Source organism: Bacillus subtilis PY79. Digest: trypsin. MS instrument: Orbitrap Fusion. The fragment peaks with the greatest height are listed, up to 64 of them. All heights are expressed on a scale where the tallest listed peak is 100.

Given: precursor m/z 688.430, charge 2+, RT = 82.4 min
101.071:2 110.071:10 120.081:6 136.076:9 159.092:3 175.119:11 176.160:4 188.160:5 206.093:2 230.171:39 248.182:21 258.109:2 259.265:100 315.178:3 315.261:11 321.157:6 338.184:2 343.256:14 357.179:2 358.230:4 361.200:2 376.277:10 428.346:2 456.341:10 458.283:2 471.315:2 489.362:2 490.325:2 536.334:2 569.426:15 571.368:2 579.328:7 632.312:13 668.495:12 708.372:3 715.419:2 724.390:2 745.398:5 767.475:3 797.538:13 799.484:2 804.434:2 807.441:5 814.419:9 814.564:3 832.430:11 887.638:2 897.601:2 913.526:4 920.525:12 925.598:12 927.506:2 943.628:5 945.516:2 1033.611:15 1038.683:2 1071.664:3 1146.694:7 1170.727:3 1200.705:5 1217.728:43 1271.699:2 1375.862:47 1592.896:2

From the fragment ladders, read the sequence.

The precursor m/z of 688.430 at charge 2+ translates to a neutral mass of 1374.845 Da.

y-ion series, C-terminus onward, starting at 19.018 (water plus a proton):
y1 175.119: +156.101 = R
y2 338.184: +163.065 = Y
y4 579.328: +241.144 = possibly L/I + Q (order not shown)
y5 708.372: +129.044 = E
y6 807.441: +99.069 = V
y7 920.525: +113.084 = L/I
y8 1033.611: +113.086 = L/I
Spacing between the final y ion and MH+: 342.24 = L/I with the terminal +229.16

Here is the b series, read from the N-terminus and starting from a proton (1.007):
b1 343.256: +342.249 = L/I with the terminal +229.16
b2 456.341: +113.085 = L/I
b3 569.426: +113.085 = L/I
b4 668.495: +99.069 = V
b5 797.538: +129.043 = E
b6 925.598: +128.060 = Q
b7 1038.683: +113.085 = L/I
Going from the last b ion to the whole peptide (MH+ minus water): 319.16 = possibly R + Y (order not shown)

The peptide assignment is (+229.16)-LILVEQIYR, for which the calculated mass is 1374.844 Da. Note that the steps do not separate L from I.

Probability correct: 99%
Ion assignments: imm. Q (101.071), imm. Y (136.076), y1 (175.119), intact tag (230.171), a1 (315.261), y2-NH3 (321.157), y2 (338.184), b1 (343.256), internal VEQ (357.179), a2 (428.346), b2 (456.341), b3 (569.426), y4 (579.328), b4 (668.495), y5 (708.372), b5 (797.538), y6 (807.441), a6 (897.601), y7 (920.525), b6 (925.598), y8 (1033.611), b7 (1038.683), parent (1375.862)